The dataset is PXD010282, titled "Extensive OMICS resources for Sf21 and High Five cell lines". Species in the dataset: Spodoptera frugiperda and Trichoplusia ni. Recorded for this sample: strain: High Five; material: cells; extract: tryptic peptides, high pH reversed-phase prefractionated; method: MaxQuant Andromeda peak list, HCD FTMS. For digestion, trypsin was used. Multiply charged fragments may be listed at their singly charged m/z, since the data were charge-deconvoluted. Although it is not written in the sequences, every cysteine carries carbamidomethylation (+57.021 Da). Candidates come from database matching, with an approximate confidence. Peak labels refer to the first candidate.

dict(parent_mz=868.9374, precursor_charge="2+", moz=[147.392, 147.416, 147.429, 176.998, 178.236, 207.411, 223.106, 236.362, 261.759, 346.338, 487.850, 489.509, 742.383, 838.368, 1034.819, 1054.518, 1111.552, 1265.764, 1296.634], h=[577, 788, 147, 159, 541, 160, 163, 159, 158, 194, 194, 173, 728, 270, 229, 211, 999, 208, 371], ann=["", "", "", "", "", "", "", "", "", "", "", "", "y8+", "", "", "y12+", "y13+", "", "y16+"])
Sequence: AVGAAAGGAGPAGSPPGSTAGR
Match confidence: 60%